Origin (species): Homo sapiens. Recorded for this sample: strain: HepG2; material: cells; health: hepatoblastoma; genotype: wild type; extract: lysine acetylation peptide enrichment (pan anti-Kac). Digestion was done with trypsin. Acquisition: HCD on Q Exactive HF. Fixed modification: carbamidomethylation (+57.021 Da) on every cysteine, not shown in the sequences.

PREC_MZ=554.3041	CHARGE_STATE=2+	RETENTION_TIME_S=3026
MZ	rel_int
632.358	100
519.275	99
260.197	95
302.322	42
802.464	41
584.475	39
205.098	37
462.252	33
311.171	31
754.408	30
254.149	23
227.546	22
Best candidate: FGTK(ac)LGSDIK
Match probability: 0.99
Mods: acetylation on K4
Calculated mass: 1106.5972 Da
Precursor error: -3.2 ppm
Intensity explained: 68%
Cleavages seen: 6 of 9
Source protein: 3-ketoacyl-CoA thiolase, mitochondrial (ACAA2, P42765)
Protein's organism: Homo sapiens
Precursor neutral mass: 1106.594 Da
Ion assignments: 260.197: y2, 462.252: y4, 519.275: y5, 632.358: y6, 802.464: y7, 205.098: b2